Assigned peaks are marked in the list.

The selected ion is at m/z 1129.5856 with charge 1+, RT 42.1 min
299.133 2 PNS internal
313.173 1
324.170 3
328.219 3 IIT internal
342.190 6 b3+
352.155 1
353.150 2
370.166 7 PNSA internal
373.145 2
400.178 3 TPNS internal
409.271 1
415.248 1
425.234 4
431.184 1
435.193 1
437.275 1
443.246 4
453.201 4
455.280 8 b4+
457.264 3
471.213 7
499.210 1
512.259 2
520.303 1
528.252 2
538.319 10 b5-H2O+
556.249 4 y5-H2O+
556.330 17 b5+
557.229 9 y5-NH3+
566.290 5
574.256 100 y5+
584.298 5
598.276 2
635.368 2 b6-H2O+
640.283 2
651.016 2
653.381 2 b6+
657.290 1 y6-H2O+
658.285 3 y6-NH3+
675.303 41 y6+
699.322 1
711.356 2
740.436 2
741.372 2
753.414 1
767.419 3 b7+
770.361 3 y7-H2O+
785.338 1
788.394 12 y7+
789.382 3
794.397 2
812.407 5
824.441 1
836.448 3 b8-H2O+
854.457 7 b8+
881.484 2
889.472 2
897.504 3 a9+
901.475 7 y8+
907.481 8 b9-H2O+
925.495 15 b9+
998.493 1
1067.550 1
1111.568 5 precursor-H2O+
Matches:
1. EVIITPNSAW [almost certain, 99%]
Modified residues: none
Calculated mass: 1128.5815 Da
Cleavages seen: 8 of 9
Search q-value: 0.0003
Protein match: Golgi reassembly-stacking protein 2 (GORASP2, Q9H8Y8)
Protein's organism: Homo sapiens
Neutral mass: 1128.578 Da
Order not fixed by the main ion series: E1-V2

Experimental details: Organism of origin: Homo sapiens. Conditions of this sample: material: pleural effusion cells; clinical group: epithelioid malignant pleural mesothelioma; extract: HLA class I peptides (W6/32 immunoprecipitation). Prep note: protease digestion skipped. These spectra were measured on Bruker Daltonics timsTOF series.